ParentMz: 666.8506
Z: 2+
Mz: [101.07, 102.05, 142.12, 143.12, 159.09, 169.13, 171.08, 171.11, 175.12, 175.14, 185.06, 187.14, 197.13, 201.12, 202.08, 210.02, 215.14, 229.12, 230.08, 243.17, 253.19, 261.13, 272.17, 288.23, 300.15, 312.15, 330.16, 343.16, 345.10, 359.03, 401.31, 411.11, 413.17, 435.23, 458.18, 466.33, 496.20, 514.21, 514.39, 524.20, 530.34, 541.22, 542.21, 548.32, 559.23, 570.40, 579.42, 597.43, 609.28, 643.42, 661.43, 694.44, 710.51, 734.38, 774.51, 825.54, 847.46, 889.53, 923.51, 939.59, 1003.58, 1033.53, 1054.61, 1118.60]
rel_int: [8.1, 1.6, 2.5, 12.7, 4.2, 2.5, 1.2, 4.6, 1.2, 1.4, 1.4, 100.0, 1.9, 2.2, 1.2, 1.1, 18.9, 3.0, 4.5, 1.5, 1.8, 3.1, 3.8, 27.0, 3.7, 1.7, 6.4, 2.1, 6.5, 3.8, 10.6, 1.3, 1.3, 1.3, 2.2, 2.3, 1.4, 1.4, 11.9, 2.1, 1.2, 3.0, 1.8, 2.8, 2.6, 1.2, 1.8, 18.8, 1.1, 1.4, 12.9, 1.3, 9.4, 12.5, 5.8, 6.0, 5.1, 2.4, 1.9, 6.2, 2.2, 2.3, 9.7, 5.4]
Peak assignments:
y1: 175.12
y2: 272.17
y3: 435.23
y4: 548.32
y6: 734.38
y7: 847.46
y8: 1033.53
b2: 171.11
b3: 300.15
a2: 143.12
immonium E: 102.05
immonium W: 159.09
Ranking:
1. GLEWIGEIYPR	probable
Mods: none | Mass error: -0.6 ppm | Backbone bonds with an ion: 8 of 10 | Neutral mass: 1331.687 Da

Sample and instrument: The biological source of the sample is Mus musculus. Sample details: strain: C57BL/6J; material: testis; time: 8 weeks of age; extract: calmodulin immunoprecipitation eluate. The protease here was trypsin. MS instrument: Q Exactive HF. Note that fragments of known charge are reported as if singly charged.